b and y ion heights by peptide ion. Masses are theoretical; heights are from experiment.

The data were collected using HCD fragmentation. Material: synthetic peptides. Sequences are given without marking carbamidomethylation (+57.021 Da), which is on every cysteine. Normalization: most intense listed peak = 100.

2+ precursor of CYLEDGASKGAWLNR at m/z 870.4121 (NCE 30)
(175.12, 10.7) [y1],(289.16, 7.1) [y2],(324.10, 50.0) [b2],(402.25, 7.1) [y3],(437.19, 21.4) [b3],(530.29, 7.1) [y10²⁺],(566.23, 7.1) [b4],(588.33, 10.7) [y4],
(652.32, 7.1) [y12²⁺],(659.36, 3.6) [y5],(681.25, 7.1) [b5],(708.87, 17.9) [y13²⁺],(716.38, 28.6) [y6],(844.48, 7.1) [y7],(931.51, 39.3) [y8],(1002.55, 7.1) [y9],
(1059.57, 100.0) [y10],(1174.60, 25.0) [y11],(1303.64, 28.6) [y12],(1416.72, 14.3) [y13]

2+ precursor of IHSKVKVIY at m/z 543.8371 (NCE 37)
(182.08, 39.0) [y1],(251.15, 100.0) [b2],(295.17, 21.0) [y2],(338.18, 10.0) [b3],(347.22, 9.0) [b6²⁺],(396.76, 76.0) [b7²⁺],(453.30, 9.0) [b8²⁺],(466.28, 6.0) [b4],
(487.30, 25.0) [y8²⁺],(522.33, 10.0) [y4],(565.35, 19.0) [b5],(621.40, 6.0) [y5],(693.44, 11.0) [b6],(749.49, 7.0) [y6],(792.51, 18.0) [b7],(836.52, 21.0) [y7]

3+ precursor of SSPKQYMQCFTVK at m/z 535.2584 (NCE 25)
(147.11, 7.0) [y1],(175.07, 22.0) [b2],(246.18, 2.0) [y2],(346.17, 1.0) [b6²⁺],(347.23, 3.0) [y3],(391.70, 1.0) [y6²⁺],(494.30, 4.0) [y4],(528.28, 4.0) [b5],
(654.33, 19.0) [y5],(666.83, 6.0) [y10²⁺],(691.34, 12.0) [b6],(715.35, 100.0) [y11²⁺],(782.39, 28.0) [y6],(822.38, 4.0) [b7],(913.43, 4.0) [y7],(1076.49, 3.0) [y8],
(1204.55, 3.0) [y9]

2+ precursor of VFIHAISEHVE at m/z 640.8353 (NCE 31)
(148.06, 28.0) [y1],(247.13, 11.0) [y2],(247.14, 17.0) [b2],(384.19, 16.0) [y3],(461.22, 57.0) [y8²⁺],(497.29, 17.0) [b4],(513.23, 4.0) [y4],(517.77, 100.0) [y9²⁺],
(567.31, 24.0) [b10²⁺],(568.32, 16.0) [b5],(591.30, 12.0) [y10²⁺],(600.26, 13.0) [y5],(681.41, 9.0) [b6],(713.35, 16.0) [y6],(768.44, 2.0) [b7],(784.38, 37.0) [y7],
(897.48, 20.0) [b8],(921.44, 26.0) [y8],(1034.53, 16.0) [y9]

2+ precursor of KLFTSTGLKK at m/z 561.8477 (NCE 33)
(147.11, 29.6) [y1],(242.19, 16.7) [b2],(275.21, 20.4) [y2],(388.29, 3.7) [y3],(389.25, 5.6) [b3],(445.31, 9.3) [y4],(497.80, 3.7) [y9²⁺],(546.36, 9.3) [y5],
(633.39, 20.4) [y6],(734.44, 33.3) [y7],(848.49, 18.5) [b8],(881.51, 100.0) [y8],(976.58, 11.1) [b9],(994.59, 48.1) [y9]

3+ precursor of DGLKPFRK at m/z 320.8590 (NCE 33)
(147.11, 13.0) [y1],(173.06, 3.0) [b2],(274.17, 18.0) [y4²⁺],(303.21, 3.0) [y2],(338.22, 17.0) [y5²⁺],(394.76, 1.0) [y6²⁺],(407.73, 2.0) [b7²⁺],(423.27, 15.0) [y7²⁺],
(450.28, 13.0) [y3],(547.34, 100.0) [y4],(675.43, 10.0) [y5]

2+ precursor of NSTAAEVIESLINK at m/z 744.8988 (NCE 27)
(147.11, 10.3) [y1],(202.08, 55.2) [b2],(261.16, 44.8) [y2],(303.13, 17.2) [b3],(374.17, 20.7) [b4],(374.24, 24.1) [y3],(445.20, 17.2) [b5],(487.32, 17.2) [y4],
(574.25, 20.7) [b6],(574.36, 48.3) [y5],(644.36, 3.4) [y12²⁺],(673.32, 10.3) [b7],(703.40, 51.7) [y6],(786.40, 6.9) [b8],(816.48, 100.0) [y7],(1044.59, 72.4) [y9],
(1115.63, 86.2) [y10],(1186.67, 62.1) [y11],(1287.72, 27.6) [y12]

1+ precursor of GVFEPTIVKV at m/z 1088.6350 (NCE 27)
(246.18, 12.0) [y2],(304.17, 8.0) [b3],(433.21, 29.0) [b4],(458.33, 9.0) [y4],(631.31, 22.0) [b6],(656.43, 100.0) [y6],(744.39, 55.0) [b7],(785.48, 10.0) [y7],
(843.46, 56.0) [b8],(932.55, 13.0) [y8]

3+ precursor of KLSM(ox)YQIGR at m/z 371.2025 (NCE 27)
(173.12, 2.0) [y3²⁺],(175.12, 16.0) [y1],(232.14, 50.0) [y2],(238.63, 3.0) [b4²⁺],(242.19, 5.0) [b2],(320.16, 1.0) [b5²⁺],(329.22, 11.0) [b3],(345.22, 100.0) [y3],
(473.28, 22.0) [y4],(476.25, 30.0) [b4],(636.35, 6.0) [y5],(639.32, 8.0) [b5],(767.38, 3.0) [b6]

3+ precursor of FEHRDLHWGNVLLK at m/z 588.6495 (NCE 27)
(147.11, 53.9) [y1],(260.20, 23.1) [y2],(468.23, 38.5) [b7²⁺],(483.78, 23.1) [y8²⁺],(540.32, 92.3) [y9²⁺],(561.27, 30.8) [b8²⁺],(643.41, 38.5) [y6],(646.80, 38.5) [b10²⁺],
(685.31, 92.3) [b5],(696.33, 100.0) [b11²⁺],(744.42, 30.8) [y12²⁺],(752.88, 76.9) [b12²⁺],(798.39, 23.1) [b6],(809.42, 38.5) [b13²⁺],(829.49, 61.5) [y7],(935.45, 23.1) [b7]

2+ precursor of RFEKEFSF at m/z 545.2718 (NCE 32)
(166.09, 71.0) [y1],(253.12, 95.0) [y2],(304.18, 8.0) [b2],(345.68, 18.0) [b5²⁺],(400.19, 9.0) [y3],(419.22, 69.0) [b6²⁺],(433.22, 41.0) [b3],(462.73, 49.0) [b7²⁺],
(561.31, 45.0) [b4],(657.32, 5.0) [y5],(690.36, 100.0) [b5],(786.37, 4.0) [y6],(837.43, 73.0) [b6],(924.46, 18.0) [b7]

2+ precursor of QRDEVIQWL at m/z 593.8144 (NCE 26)
(132.10, 6.0) [y1],(285.17, 1.0) [b2],(314.66, 1.0) [b5²⁺],(318.18, 29.0) [y2],(371.20, 3.0) [b6²⁺],(435.23, 8.0) [b7²⁺],(446.24, 4.0) [y3],(528.27, 10.0) [b8²⁺],
(529.24, 2.0) [b4],(628.30, 19.0) [b5],(741.39, 34.0) [b6],(869.45, 100.0) [b7],(1055.53, 6.0) [b8]